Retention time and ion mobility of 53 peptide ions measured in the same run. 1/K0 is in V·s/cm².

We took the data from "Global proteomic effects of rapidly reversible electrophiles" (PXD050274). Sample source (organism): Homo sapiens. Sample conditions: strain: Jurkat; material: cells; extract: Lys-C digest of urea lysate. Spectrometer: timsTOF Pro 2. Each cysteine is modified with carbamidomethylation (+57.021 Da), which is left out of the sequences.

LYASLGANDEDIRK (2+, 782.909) RT 24.9 min; 1/K0 = 1.086
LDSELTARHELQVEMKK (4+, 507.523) RT 24.7 min; 1/K0 = 0.787
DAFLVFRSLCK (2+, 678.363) RT 39.0 min; 1/K0 = 0.993
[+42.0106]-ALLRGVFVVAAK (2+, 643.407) RT 46.1 min; 1/K0 = 0.965
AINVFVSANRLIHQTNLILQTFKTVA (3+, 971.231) RT 53.9 min; 1/K0 = 1.115
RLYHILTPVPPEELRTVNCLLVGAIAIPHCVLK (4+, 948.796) RT 46.8 min; 1/K0 = 1.169
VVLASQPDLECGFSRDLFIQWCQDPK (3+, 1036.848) RT 44.3 min; 1/K0 = 1.031
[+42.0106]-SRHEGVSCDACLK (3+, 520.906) RT 17.8 min; 1/K0 = 0.782
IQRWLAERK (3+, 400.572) RT 18.9 min; 1/K0 = 0.711
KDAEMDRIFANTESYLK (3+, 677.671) RT 35.0 min; 1/K0 = 0.873
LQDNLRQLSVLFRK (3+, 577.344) RT 34.9 min; 1/K0 = 0.873
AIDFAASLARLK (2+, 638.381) RT 36.6 min; 1/K0 = 1.013
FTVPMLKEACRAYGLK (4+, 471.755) RT 34.0 min; 1/K0 = 0.828
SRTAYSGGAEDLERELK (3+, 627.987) RT 25.8 min; 1/K0 = 0.937
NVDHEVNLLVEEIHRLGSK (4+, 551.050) RT 40.5 min; 1/K0 = 0.786
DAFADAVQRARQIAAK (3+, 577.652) RT 35.1 min; 1/K0 = 0.852
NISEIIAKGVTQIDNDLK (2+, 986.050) RT 45.2 min; 1/K0 = 1.261
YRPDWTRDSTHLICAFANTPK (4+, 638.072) RT 34.5 min; 1/K0 = 0.912
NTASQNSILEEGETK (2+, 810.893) RT 23.7 min; 1/K0 = 1.031
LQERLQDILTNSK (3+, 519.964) RT 30.3 min; 1/K0 = 0.808
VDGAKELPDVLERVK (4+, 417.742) RT 30.3 min; 1/K0 = 0.769
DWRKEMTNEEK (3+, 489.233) RT 20.7 min; 1/K0 = 0.778
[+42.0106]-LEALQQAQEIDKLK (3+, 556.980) RT 40.8 min; 1/K0 = 0.837
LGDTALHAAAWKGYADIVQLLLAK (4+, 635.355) RT 51.0 min; 1/K0 = 0.886
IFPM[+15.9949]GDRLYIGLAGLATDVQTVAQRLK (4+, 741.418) RT 51.4 min; 1/K0 = 1.014
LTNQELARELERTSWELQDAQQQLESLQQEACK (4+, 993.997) RT 46.9 min; 1/K0 = 0.982
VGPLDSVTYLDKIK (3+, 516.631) RT 37.1 min; 1/K0 = 0.801
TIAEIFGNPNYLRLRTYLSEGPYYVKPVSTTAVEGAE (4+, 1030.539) RT 44.9 min; 1/K0 = 1.101
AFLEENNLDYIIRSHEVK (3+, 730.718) RT 36.6 min; 1/K0 = 0.992
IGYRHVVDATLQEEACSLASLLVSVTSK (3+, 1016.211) RT 52.6 min; 1/K0 = 1.110
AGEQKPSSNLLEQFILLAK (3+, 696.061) RT 47.3 min; 1/K0 = 0.939
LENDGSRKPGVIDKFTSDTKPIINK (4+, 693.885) RT 26.1 min; 1/K0 = 0.974
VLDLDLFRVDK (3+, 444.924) RT 39.7 min; 1/K0 = 0.760
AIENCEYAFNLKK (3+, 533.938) RT 27.3 min; 1/K0 = 0.824
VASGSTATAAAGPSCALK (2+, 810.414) RT 21.6 min; 1/K0 = 1.038
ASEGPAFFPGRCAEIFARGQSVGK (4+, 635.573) RT 33.1 min; 1/K0 = 0.929
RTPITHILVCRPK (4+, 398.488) RT 21.2 min; 1/K0 = 0.729
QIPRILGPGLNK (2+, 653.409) RT 29.3 min; 1/K0 = 0.979
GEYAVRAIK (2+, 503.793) RT 19.3 min; 1/K0 = 0.859
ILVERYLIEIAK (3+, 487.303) RT 38.9 min; 1/K0 = 0.763
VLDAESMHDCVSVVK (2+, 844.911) RT 27.3 min; 1/K0 = 1.119
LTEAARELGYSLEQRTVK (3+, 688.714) RT 29.1 min; 1/K0 = 0.962
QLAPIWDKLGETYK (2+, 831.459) RT 36.3 min; 1/K0 = 1.090
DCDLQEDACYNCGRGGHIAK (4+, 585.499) RT 20.7 min; 1/K0 = 0.849
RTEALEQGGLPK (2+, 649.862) RT 20.7 min; 1/K0 = 0.952
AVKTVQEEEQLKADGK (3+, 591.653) RT 24.6 min; 1/K0 = 0.876
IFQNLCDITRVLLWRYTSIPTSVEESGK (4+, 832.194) RT 51.1 min; 1/K0 = 1.031
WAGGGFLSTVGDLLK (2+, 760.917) RT 49.9 min; 1/K0 = 1.050
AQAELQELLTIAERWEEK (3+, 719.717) RT 49.6 min; 1/K0 = 0.972
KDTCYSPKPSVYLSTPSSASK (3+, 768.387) RT 24.3 min; 1/K0 = 0.961
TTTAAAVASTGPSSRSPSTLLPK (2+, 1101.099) RT 27.6 min; 1/K0 = 1.269
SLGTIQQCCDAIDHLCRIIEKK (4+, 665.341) RT 35.6 min; 1/K0 = 0.864
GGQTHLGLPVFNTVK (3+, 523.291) RT 33.7 min; 1/K0 = 0.799